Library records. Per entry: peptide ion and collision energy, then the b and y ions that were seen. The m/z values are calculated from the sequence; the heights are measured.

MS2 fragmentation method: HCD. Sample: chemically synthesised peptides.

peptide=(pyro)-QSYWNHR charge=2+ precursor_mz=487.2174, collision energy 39
175.119|81 y1
199.071|6 b2
306.654|9 y4++
312.178|48 y2
388.185|3 y5++
426.221|100 y3
548.214|5 b4
612.300|72 y4
775.363|8 y5

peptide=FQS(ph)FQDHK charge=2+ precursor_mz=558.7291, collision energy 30
147.113|33 y1
276.134|90 b2
284.172|100 y2
399.199|19 y3
443.133|12 b3
485.195|8 y7++
527.257|17 y4
674.326|76 y5
833.287|7 b6
841.324|93 y6

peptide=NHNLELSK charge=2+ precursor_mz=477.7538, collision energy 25
147.113|27 y1
234.145|40 y2
252.109|96 b2
347.229|21 y3
366.152|10 b3
404.701|5 b7++
420.732|89 y7++
476.271|12 y4
479.236|10 b4
589.356|26 y5
608.279|30 b5
703.398|100 y6
721.363|24 b6
808.395|16 b7
840.457|8 y7

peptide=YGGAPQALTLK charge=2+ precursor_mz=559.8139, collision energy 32
147.113|7 y1
221.092|32 b2
260.197|4 y2
278.114|99 b3
349.151|17 b4
361.245|12 y3
385.742|51 y7++
421.261|2 y8++
474.329|7 y4
545.366|11 y5
673.424|5 y6
770.477|100 y7
841.514|4 y8
898.536|18 y9
955.557|29 y10

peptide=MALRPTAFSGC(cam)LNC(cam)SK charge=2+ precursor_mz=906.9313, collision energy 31
147.113|32 y1
203.085|23 b2
234.145|65 y2
316.169|8 b3
394.175|100 y3
444.742|3 b8++
472.270|78 b4
488.258|7 b9++
508.218|59 y4
516.768|6 b10++
596.784|16 b11++
621.302|22 y5
653.326|7 b12++
670.370|13 b6
671.300|5 y12++
710.347|7 b13++
741.408|29 b7
749.350|5 y13++
781.333|10 y6
790.363|21 b14++
805.893|8 y14++
833.879|2 b15++
838.355|18 y7
841.411|5 y15++
888.476|60 b8
925.387|22 y8
975.508|32 b9
1032.530|41 b10
1072.455|14 y9
1143.492|7 y10
1192.560|60 b11
1244.540|4 y11
1305.644|47 b12
1341.593|41 y12
1419.687|57 b13
1579.718|12 b14
1610.778|2 y14
1666.750|5 b15